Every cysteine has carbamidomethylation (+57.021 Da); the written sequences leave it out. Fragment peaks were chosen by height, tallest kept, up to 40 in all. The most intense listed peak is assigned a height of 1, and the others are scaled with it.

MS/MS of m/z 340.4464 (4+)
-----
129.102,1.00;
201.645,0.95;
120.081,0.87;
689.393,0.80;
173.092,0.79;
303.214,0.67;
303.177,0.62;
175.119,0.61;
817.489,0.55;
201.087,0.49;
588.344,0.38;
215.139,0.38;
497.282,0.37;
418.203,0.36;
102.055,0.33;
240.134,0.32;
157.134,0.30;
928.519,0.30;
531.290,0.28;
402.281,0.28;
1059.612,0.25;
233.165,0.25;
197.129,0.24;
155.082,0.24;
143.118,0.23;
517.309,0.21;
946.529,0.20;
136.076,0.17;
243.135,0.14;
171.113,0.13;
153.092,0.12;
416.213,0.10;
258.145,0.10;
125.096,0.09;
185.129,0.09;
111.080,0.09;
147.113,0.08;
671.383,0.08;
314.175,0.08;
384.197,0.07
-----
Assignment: VAEIEKTADVKR (very high, 99%)
Chemical formula: C58H103N17O20
Monoisotopic mass: 1357.7565 Da
Mass error: -0.0 ppm
Backbone bonds with an ion: 10 of 11
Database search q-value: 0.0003
Protein match: Large ribosomal subunit protein eL20A (RPL20A, P0CX23)
Location: 126-137
Protein's organism: Saccharomyces cerevisiae
Neutral mass: 1357.756 Da
Residues whose order the peaks leave open: V1-A2
Identified fragments: Imm-E at 102.055; a2 at 143.118; int(TA-H2O) at 155.082; b2 at 171.113; int(TA) at 173.092; y1 at 175.119; int(AE) at 201.087; y3(2+) at 201.645; int(EI-CO) at 215.139; int(EK-H2O) at 240.134; int(EI) at 243.135; int(EK) at 258.145; y2 at 303.214; y3 at 402.281; int(KTAD) at 416.213; y4 at 517.309; y5 at 588.344; y6-H2O at 671.383; y6 at 689.393; y7 at 817.489; y8-H2O at 928.519; y8 at 946.529; y9 at 1059.612

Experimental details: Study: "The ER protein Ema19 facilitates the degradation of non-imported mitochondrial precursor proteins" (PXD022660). Species listed for the study: Chlamydomonas reinhardtii and Saccharomyces cerevisiae. Recorded for this sample: material: cell lysate; medium: full medium with 2% glucose; extract: GFP-Trap co-immunoprecipitation, on-bead tryptic digest. For digestion, trypsin was used. Spectrometer: Q Exactive HF. Fragments with a clear isotope pattern were recalculated as singly charged ions.